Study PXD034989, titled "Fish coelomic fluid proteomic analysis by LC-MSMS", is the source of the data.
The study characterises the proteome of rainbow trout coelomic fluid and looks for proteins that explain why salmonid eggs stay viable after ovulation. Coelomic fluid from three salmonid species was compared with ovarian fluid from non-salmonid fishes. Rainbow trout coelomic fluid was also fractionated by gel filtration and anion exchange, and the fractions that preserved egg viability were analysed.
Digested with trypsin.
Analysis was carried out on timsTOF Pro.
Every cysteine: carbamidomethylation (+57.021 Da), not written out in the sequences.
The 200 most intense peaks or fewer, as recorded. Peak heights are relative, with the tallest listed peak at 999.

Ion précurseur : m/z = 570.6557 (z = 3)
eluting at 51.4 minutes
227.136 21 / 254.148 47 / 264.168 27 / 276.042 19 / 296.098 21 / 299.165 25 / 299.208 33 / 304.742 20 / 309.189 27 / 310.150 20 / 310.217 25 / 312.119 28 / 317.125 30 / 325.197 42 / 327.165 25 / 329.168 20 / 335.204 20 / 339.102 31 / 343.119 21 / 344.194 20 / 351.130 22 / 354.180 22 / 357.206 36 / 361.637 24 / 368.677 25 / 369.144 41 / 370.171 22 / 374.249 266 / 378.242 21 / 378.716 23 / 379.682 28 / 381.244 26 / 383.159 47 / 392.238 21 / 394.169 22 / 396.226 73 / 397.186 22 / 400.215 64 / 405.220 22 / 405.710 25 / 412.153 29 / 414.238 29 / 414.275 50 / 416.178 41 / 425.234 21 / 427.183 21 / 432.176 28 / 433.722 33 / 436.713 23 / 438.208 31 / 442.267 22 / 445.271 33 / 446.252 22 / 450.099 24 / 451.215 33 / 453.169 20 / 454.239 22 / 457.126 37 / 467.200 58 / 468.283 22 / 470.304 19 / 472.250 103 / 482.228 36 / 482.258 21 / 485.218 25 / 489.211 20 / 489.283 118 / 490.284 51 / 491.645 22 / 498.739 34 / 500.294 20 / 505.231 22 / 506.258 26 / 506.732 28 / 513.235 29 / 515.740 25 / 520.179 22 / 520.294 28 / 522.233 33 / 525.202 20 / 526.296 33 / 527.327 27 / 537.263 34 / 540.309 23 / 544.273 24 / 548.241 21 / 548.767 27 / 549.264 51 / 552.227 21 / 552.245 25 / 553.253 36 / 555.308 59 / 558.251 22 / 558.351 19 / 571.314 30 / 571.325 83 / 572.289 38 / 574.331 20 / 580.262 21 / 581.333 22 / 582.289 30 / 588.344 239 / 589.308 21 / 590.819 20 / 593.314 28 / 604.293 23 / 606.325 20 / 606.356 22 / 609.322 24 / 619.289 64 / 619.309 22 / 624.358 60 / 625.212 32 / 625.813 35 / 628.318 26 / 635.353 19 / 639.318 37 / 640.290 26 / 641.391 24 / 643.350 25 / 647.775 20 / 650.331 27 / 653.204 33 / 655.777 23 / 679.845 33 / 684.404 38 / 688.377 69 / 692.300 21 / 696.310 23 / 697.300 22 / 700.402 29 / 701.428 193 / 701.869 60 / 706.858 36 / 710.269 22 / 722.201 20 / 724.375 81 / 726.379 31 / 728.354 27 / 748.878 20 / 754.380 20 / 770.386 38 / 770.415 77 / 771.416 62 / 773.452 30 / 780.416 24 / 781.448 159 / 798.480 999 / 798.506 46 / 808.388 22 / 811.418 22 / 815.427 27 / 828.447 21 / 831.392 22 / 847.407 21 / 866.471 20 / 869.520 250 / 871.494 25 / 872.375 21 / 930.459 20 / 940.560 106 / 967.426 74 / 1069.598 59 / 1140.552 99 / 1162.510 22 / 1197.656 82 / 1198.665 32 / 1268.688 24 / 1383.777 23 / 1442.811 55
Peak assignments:
mz,ion
254.148,b3-18
374.249,y3
442.267,b5
472.250,y4-17
489.283,y4
490.284,y4 isotope
526.296,y10-18^2
588.344,y5
590.819,y11-17^2
684.404,y6-17
701.428,y6
781.448,y7-17
798.480,y7
869.520,y8
940.560,y9
1069.598,y10
1197.656,y11
1198.665,y11 isotope
1268.688,y12
Assignment: IGTGLAQEAAPLVDKAR
Estimated confidence: near certain
Modified residues: none; Elemental formula: C74H128N22O24; Explained intensity: 38%; Bonds covered: 10 of 16; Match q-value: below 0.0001; Precursor neutral mass: 1708.945 Da; Order not fixed by the main ion series: I1-L5, K15-R17